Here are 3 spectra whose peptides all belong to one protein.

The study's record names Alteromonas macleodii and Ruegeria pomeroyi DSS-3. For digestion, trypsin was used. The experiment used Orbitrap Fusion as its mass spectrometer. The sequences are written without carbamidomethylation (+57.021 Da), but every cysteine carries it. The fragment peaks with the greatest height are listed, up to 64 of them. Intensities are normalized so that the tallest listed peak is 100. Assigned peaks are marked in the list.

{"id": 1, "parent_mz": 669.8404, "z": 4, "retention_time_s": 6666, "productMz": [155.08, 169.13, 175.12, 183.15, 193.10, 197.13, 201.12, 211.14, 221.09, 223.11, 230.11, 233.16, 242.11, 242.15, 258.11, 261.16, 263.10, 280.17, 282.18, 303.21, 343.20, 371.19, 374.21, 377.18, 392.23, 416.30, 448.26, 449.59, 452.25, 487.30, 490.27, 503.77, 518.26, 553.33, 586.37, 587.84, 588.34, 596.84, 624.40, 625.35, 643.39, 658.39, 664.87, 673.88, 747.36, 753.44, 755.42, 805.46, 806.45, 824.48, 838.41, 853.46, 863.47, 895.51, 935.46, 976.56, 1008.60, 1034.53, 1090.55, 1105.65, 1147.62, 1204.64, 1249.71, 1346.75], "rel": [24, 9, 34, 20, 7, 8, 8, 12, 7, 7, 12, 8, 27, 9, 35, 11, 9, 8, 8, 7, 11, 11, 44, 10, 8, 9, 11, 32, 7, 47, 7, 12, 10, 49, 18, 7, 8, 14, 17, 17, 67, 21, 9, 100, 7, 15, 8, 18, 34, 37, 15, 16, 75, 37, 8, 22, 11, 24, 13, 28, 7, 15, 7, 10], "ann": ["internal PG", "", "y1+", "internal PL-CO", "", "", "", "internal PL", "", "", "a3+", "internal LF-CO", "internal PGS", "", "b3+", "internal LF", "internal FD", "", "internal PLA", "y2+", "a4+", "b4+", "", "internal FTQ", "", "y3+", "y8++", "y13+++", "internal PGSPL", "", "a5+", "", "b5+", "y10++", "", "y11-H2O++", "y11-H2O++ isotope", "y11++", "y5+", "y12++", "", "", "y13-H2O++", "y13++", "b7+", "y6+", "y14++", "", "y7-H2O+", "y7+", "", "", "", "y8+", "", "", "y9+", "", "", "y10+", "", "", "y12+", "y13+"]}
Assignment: AADLFTQFDASYPGSPLAAEAHLKR
Conf.: confident, 99%
Lower-ranked matches: none found
Probably mixed in: VKAGYDFGPVLGYGVLGAAR [z=3] - y4+ 374.21, y5+ 487.30, y6+ 586.37, y7+ 643.39, b8+ 838.41, y9+ 863.47, b9+ 935.46, y10+ 976.56, b10+ 1034.53, b12+ 1204.64

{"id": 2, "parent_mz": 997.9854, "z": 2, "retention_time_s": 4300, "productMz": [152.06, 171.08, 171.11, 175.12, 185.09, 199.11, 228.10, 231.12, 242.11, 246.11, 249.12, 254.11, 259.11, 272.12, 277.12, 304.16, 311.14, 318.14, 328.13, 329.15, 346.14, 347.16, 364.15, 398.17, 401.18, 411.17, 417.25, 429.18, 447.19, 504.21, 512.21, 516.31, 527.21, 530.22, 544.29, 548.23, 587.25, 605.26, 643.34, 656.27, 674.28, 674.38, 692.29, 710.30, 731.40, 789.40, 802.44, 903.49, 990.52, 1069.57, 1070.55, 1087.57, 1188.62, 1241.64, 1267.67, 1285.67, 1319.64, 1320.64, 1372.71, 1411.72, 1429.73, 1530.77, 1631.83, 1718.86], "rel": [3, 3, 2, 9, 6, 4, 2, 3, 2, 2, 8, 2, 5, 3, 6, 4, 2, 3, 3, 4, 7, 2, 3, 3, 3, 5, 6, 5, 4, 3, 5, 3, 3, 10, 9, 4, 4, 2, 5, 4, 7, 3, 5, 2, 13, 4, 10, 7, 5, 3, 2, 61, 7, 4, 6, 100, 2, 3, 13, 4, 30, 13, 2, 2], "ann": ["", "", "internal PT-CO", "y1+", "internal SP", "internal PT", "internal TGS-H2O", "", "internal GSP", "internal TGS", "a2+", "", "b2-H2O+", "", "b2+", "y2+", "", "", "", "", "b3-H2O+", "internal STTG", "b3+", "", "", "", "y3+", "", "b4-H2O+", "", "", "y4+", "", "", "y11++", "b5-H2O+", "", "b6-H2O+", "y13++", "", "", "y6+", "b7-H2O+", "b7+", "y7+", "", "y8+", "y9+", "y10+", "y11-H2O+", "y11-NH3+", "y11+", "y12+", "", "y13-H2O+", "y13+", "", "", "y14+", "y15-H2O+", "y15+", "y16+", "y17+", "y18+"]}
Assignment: EFSTTGSPTPSTAGGTVLER
Conf.: confident, 99%
Lower-ranked matches: none found

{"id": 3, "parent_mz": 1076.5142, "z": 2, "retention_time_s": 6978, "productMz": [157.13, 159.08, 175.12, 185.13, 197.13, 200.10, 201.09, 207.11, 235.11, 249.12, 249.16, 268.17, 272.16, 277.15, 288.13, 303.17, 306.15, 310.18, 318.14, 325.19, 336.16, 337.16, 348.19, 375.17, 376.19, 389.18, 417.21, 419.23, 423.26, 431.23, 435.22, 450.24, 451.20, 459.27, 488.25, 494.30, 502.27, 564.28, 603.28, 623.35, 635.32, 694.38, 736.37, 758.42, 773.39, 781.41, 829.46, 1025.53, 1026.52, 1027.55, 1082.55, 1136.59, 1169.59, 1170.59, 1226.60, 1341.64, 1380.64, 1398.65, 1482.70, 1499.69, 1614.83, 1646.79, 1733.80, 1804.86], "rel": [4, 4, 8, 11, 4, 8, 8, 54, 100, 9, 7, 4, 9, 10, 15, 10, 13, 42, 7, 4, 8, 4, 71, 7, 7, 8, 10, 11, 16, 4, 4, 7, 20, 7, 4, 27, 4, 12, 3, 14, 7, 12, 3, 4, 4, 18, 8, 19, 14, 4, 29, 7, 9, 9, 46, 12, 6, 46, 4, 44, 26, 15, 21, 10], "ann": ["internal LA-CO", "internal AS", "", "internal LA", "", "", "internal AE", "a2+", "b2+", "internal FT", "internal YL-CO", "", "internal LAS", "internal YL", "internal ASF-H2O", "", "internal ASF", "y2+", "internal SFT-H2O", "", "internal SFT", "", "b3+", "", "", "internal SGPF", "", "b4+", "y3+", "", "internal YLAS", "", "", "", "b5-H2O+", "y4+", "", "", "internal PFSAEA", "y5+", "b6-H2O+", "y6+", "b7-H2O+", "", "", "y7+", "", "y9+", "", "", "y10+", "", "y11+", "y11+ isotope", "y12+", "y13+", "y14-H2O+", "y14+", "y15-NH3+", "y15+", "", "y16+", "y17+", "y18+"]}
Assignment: AYLASFTGDGSGPFSAEALYK
Conf.: confident, 99%
Lower-ranked matches: none found

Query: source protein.
Cell division coordinator CpoB (cpoB, Q5LNU6, Ruegeria pomeroyi).

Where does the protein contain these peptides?
EFSTTGSPTPSTAGGTVLER (46-65), AADLFTQFDASYPGSPLAAEAHLKR (167-191), AYLASFTGDGSGPFSAEALYK (207-227).

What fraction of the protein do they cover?
That is 66 of 271 residues, so 24%.